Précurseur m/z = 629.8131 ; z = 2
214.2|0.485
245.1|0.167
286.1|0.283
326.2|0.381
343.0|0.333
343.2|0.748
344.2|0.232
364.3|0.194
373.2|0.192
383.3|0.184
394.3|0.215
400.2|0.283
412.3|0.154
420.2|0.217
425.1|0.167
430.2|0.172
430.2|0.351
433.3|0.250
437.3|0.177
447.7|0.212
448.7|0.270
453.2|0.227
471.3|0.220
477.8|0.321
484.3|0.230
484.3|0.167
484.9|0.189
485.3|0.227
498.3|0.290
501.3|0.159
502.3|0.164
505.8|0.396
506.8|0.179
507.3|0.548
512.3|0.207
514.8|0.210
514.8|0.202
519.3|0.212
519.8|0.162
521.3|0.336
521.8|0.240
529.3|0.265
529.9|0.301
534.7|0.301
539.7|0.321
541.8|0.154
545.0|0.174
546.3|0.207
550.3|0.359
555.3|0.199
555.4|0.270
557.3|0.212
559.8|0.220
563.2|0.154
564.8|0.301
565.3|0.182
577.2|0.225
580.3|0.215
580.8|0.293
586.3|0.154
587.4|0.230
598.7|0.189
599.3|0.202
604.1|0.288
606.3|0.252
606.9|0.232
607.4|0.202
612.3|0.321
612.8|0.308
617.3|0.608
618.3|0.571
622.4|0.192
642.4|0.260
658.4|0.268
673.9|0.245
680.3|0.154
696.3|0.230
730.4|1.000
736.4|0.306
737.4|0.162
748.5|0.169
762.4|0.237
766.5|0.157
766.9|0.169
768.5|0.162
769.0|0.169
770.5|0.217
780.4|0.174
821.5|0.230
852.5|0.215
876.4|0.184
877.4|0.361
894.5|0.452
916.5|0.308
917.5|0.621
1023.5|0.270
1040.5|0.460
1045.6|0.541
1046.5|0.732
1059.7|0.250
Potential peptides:
* VNEWIHGGFSL - almost certain
Modifications: none | Formula: C59H83N15O16 | Theoretical neutral mass: 1257.6142 Da | Precursor error: -2.0 ppm | Share of listed intensity explained: 24% | Observed mass: 1257.612 Da | Cleavage: one end was not made by the enzyme
Ion assignments: 214.2 is b2 | 326.2 is b3-NH3 | 343.2 is b3 | 501.3 is a4 | 512.3 is b4-NH3 | 529.3 is b4 | 580.3 is y10++ | 599.3 is y6-H2O | 617.3 is y6 | 642.4 is b5 | 730.4 is y7 | 762.4 is b6-NH3 | 876.4 is b8-NH3 | 916.5 is y8 | 1023.5 is b9-NH3 | 1040.5 is b9 | 1045.6 is y9

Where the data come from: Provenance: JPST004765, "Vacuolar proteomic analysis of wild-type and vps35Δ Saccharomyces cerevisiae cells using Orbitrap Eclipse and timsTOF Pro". The sample was prepared from Saccharomyces cerevisiae. Experimental condition: strain: BY4741; material: isolated vacuoles; genotype: wild type; time: stationary phase. The enzyme used for digestion was trypsin. MS2 resolution: low (0.5 m/z tolerance).